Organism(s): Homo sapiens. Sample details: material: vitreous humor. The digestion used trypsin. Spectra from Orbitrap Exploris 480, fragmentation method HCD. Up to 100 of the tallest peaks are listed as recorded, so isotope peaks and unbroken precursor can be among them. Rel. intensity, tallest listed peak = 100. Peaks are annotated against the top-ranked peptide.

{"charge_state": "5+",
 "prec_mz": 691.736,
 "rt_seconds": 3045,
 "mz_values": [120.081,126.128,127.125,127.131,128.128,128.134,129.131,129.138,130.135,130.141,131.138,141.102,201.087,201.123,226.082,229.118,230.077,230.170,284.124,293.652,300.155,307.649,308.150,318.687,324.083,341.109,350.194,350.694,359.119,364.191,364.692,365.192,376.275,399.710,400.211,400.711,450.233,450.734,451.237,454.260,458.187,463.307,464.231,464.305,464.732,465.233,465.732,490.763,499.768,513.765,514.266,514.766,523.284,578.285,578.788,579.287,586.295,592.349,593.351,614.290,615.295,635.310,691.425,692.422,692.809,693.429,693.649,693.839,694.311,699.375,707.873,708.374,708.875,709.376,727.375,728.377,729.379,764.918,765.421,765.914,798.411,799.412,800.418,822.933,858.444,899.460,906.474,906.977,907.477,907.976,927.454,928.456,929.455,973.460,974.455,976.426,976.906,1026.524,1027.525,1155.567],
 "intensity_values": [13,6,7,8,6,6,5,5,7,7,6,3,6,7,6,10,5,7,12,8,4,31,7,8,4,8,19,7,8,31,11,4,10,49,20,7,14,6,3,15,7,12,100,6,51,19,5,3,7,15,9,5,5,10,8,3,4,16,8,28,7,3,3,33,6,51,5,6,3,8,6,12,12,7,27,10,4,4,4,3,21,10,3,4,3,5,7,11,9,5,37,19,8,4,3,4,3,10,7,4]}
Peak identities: 376.275 is y1, 463.307 is y2, 592.349 is y3, 707.873 is y11(2+), 454.260 is b2, 614.290 is b3, 307.649 is b3(2+), 727.375 is b4, 364.191 is b4(2+), 798.411 is b5, 399.710 is b5(2+), 927.454 is b6, 464.231 is b6(2+), 1026.524 is b7, 513.765 is b7(2+), 1155.567 is b8, 578.285 is b8(2+), 635.310 is b9(2+), 586.295 is a3, 699.375 is a4, 899.460 is a6, 201.087 is internal-AE, 201.123 is internal-SL, 229.118 is internal-EV, 230.077 is internal-ND, 284.124 is internal-PAD, 300.155 is internal-AEV, 341.109 is internal-END-H2O, 359.119 is internal-END, 458.187 is internal-VEND, 120.081 is immonium F, 230.170 is cleaved tag, 126.128 is reporter, 127.125 is reporter, 127.131 is reporter, 128.128 is reporter, 128.134 is reporter, 129.131 is reporter, 129.138 is reporter, 130.135 is reporter, 130.141 is reporter, 131.138 is reporter, 308.150 is b3(2+)+i, 364.692 is b4(2+)+i, 365.192 is b4(2+)+2i, 400.211 is b5(2+)+i, 400.711 is b5(2+)+2i, 464.732 is b6(2+)+i, 465.233 is b6(2+)+2i, 465.732 is b6(2+)+3i, 514.266 is b7(2+)+i, 514.766 is b7(2+)+2i, 578.788 is b8(2+)+i, 579.287 is b8(2+)+2i, 593.351 is y3+i, 615.295 is b3+i, 728.377 is b4+i, 729.379 is b4+2i, 799.412 is b5+i, 800.418 is b5+2i, 928.456 is b6+i, 929.455 is b6+2i, 1027.525 is b7+i
Leading candidate: [TMT6plex]-SHC[Carbamidomethyl]IAEVENDEMPADLPSLAADFVESK[TMT6plex], carrying a sodium ion in place of a proton (+21.982 Da) at an undetermined site
Match probability: 90%
Protein: Albumin (ALB, P02768)
Protein positions: 311-337
Protein's organism: Homo sapiens
Observed mass: 3453.644 Da